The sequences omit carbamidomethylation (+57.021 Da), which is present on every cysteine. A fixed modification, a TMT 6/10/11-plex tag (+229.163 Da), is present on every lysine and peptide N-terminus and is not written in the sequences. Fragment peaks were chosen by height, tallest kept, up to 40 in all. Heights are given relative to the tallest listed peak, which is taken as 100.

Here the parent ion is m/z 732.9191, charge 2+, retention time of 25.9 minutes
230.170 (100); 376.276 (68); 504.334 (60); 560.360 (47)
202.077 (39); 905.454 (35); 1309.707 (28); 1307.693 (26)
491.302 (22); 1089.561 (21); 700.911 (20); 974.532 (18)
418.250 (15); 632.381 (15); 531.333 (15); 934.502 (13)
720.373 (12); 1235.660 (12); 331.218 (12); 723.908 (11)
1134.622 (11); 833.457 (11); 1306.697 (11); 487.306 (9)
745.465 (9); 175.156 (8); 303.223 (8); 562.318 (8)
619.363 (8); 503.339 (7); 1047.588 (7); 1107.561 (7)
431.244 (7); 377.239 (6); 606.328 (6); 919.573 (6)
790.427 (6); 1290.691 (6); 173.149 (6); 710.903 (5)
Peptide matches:
#1 TSLTLNDDK (99%)
Chemical formula: C57[13C]8H111N13[15N]2O22 | Monoisotopic mass: 1463.8237 Da | Precursor error: -0.0 ppm | Intensity explained: 52% | Neutral mass: 1463.824 Da | Order not shown by the fragments: none
Identified fragments: y1 at 376.276 | y2 at 491.302 | y3 at 606.328 | y4 at 720.373 | y5 at 833.457 | y6 at 934.502 | y7 at 1047.588 | y8 at 1134.622 | b1 at 331.218 | b2 at 418.250 | b3 at 531.333 | b4 at 632.381 | b5 at 745.465 | b7 at 974.532 | b8 at 1089.561 | a1 at 303.223 | a3 at 503.339 | precursor-H2O(2+) at 723.908 | tag ion at 230.170

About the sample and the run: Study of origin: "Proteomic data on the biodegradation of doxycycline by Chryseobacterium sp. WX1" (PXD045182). Sample: Chryseobacterium sp. P567. Recorded for this sample: strain: WX1; material: cells; time: 24 h; medium: doxycycline degradation medium. Digestion of the proteins employed trypsin. Which instrument and fragmentation? Orbitrap Exploris 480 and HCD.